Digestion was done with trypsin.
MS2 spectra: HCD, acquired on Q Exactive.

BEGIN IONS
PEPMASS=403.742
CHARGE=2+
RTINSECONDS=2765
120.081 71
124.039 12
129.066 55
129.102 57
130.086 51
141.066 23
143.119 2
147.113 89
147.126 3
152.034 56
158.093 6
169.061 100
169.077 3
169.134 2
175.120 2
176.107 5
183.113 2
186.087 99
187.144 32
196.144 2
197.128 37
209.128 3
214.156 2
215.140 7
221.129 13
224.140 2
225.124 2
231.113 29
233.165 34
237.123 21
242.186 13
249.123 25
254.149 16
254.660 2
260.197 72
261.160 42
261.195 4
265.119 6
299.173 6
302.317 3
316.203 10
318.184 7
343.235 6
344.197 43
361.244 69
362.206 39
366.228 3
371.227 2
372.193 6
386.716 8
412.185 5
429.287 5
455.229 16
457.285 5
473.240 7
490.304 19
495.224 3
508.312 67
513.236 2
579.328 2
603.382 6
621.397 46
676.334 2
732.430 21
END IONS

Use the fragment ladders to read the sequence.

Given a precursor m/z of 403.742 and a charge of 2+, the neutral mass equals 805.469 Da.

y ions in order from the C-terminus, measured from water plus a proton (19.018):
y1 147.113: +128.095 = K
y2 260.197: +113.084 = L/I
y3 361.244: +101.047 = T
y4 508.312: +147.068 = F
y5 621.397: +113.085 = L/I
Subtracting the last y ion from MH+: 185.08 = a gap consistent with A + N, or G + Q

b ions read from the N-terminal end; the starting point is a proton (1.007):
b2 186.087: +185.080 = a gap consistent with A + N, or G + Q
b3 299.173: +113.086 = L/I

Together the steps give [gap 185.080]LFTLK, with each open stretch written as its mass. L = Leu or Ile.

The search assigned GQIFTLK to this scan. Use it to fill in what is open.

185.080: GQ, 185.080 by calculation
The peptide's calculated mass is 805.470 Da.

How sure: high
Peak annotations: [(120.081, "imm F"), (129.102, "y1-H2O+"), (130.086, "y1-NH3+"), (147.113, "y1+"), (158.093, "a2+"), (169.061, "b2-NH3+"), (186.087, "b2+"), (187.144, "int TL-CO"), (197.128, "int TL-H2O"), (215.140, "int TL"), (221.129, "int FT-CO"), (231.113, "int FT-H2O"), (233.165, "int IF-CO"), (242.186, "y2-H2O+"), (249.123, "int FT"), (254.660, "y4++"), (260.197, "y2+"), (261.160, "int IF"), (299.173, "b3+"), (343.235, "y3-H2O+"), (344.197, "int IFT-H2O"), (361.244, "y3+"), (362.206, "int IFT"), (366.228, "y6-H2O++"), (490.304, "y4-H2O+"), (508.312, "y4+"), (603.382, "y5-H2O+"), (621.397, "y5+"), (732.430, "y6-NH3+")]